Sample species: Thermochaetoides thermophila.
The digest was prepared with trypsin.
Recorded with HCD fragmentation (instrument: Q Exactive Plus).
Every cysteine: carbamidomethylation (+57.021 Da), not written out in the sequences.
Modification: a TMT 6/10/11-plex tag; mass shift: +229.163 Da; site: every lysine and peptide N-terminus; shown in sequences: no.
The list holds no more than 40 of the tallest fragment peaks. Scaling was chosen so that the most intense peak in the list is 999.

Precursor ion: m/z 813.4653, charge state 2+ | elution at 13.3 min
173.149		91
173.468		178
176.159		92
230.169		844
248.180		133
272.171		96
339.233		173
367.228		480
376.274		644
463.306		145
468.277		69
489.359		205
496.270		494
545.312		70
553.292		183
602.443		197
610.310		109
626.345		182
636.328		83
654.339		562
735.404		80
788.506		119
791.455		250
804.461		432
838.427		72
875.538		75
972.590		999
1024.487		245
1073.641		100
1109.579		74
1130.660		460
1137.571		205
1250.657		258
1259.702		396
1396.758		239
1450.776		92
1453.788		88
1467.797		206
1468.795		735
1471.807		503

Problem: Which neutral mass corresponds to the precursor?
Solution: 1624.916 Da, found by subtracting 1.00728 from the m/z and multiplying the difference by 2.

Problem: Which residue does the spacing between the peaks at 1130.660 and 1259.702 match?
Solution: The gap equals 129.042 and corresponds to glutamate (E), which has a residue mass of 129.043.

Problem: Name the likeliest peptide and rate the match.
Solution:
- HEGTPSGELIK - almost certain

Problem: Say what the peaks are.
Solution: {"972.59": "y(7)+", "230.17": "cleaved tag", "376.27": "y(1)+", "654.34": "b(4)+", "496.27": "b(2)+", "367.23": "b(1)+", "1130.66": "y(9)+", "804.46": "prec-H2O++", "1259.70": "y(10)+", "1250.66": "b(10)+", "1024.49": "b(8)+", "489.36": "y(2)+", "1137.57": "b(9)+", "602.44": "y(3)+", "553.29": "b(3)+", "626.35": "a(4)+", "339.23": "a(1)+", "788.51": "y(5)+", "1073.64": "y(8)+", "636.33": "b(4)-H2O+", "875.54": "y(6)+", "1109.58": "a(9)+", "838.43": "b(6)+", "468.28": "a(2)+"}

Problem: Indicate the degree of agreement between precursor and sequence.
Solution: The m/z should be 813.4668 in theory, so the error is -1.8 ppm.

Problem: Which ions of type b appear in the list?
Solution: b1, b2, b3, b4, b6, b8, b9 and b10.

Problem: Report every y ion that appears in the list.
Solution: y1, y2, y3, y5, y6, y7, y8, y9 and y10.

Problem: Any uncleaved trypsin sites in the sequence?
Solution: None.